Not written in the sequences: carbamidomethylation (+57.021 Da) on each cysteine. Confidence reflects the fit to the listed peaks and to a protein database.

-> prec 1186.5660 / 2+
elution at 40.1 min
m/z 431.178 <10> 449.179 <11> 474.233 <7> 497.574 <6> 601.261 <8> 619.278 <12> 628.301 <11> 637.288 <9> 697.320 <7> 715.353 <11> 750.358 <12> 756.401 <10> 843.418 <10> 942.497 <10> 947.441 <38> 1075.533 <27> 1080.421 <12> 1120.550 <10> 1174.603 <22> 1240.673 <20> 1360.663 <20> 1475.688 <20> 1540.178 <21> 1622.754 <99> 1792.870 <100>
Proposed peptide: YDSTLGIFDADVKPSGDSALSVD
Confidence: very likely
Close rivals: none
Molecular formula: C103H158N24O40
Mass error: +4.5 ppm
Share of listed intensity explained: 68%
Measured neutral mass: 2371.117 Da
Cleavage: one end was not made by the enzyme
Order taken from the database: Y1-L5, A10-D11, P14-D23
Marked peaks:
619.278,b6-H2O
637.288,b6
750.358,b7
947.441,y10
1075.533,y11
1174.603,y12
1360.663,y14
1475.688,y15
1622.754,y16
1792.870,y18

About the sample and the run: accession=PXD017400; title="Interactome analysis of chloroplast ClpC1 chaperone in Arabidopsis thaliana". The material is from Arabidopsis thaliana. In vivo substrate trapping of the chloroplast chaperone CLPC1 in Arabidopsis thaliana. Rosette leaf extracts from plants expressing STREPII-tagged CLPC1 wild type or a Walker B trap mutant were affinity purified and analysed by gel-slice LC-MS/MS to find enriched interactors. Experimental condition: material: rosette leaf, StrepTactin affinity eluate. The protein sample was treated with trypsin for digestion. Instrument = Q Exactive.